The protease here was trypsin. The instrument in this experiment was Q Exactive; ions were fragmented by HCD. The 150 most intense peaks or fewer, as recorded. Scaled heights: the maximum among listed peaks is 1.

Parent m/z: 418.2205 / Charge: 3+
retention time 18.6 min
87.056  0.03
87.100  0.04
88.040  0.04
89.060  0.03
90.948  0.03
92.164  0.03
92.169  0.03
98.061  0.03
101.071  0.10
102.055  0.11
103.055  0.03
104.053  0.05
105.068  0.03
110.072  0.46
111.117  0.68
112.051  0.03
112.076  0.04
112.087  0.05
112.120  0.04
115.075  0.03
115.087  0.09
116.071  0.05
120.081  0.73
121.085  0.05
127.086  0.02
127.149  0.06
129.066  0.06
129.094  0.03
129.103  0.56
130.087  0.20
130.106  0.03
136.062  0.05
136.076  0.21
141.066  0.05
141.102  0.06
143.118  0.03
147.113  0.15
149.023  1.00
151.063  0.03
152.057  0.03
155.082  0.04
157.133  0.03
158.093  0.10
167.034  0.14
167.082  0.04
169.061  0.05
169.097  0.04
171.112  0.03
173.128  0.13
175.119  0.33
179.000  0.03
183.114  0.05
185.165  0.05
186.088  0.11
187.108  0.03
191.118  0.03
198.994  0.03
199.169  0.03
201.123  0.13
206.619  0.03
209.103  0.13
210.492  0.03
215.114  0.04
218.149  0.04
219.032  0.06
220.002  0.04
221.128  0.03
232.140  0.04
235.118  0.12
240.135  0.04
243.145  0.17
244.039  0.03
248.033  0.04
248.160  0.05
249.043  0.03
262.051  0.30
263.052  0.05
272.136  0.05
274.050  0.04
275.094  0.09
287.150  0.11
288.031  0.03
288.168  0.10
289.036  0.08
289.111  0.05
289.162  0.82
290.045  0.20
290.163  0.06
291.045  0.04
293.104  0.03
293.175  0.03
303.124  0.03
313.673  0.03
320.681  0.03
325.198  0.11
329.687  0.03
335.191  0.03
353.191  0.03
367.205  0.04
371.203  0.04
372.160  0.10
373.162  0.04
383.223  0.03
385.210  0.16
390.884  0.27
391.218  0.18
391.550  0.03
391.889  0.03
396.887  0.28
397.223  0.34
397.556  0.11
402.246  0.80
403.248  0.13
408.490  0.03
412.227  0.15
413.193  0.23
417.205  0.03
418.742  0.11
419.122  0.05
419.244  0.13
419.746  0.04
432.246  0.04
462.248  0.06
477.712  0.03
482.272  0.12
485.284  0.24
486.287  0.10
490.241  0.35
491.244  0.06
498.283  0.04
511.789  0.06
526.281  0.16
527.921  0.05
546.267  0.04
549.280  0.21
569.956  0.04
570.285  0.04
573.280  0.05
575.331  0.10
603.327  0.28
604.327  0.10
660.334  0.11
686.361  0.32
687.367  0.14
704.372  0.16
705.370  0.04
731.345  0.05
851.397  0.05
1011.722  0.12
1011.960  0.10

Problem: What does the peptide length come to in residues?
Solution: Its length is 11 residues.

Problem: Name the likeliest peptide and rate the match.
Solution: FRGELTM(+15.99)LGGR, 0.99

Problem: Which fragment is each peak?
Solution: y3 289.162, y4 402.246, imm(F) 120.081, b4 490.241, p-CH4SO+++ iso1 397.223, y1 175.119, b6-H2O 686.361, p-CH4SO+++ 396.887, b5 603.327, y5-CH4SO 485.284, y5 549.280, b6 704.372, b6-H2O iso1 687.367, y4 iso1 403.248, imm(E) 102.055, b2-NH3 287.150, p-CH4SO+++ iso2 397.556, y5-CH4SO iso1 486.287, y1-NH3 158.093, a5 575.331, b5 iso1 604.327, a4 462.248, b4 iso1 491.244, y3 iso1 290.163, imm(R-NH3) 112.087, imm(M) 104.053, b7 851.397, y3-NH3 272.136, imm(F) iso1 121.085, b6 iso1 705.370, y2 232.140, y2-NH3 215.114

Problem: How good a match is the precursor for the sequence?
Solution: Against the calculated m/z of 418.2204, the error is +0.2 ppm.

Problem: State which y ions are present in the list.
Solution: y1, y2, y3, y4 and y5.

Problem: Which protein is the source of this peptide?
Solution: Single-stranded DNA-binding protein (ssb, Q9A894), residues 107 to 117.

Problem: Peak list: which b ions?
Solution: b4, b5, b6 and b7.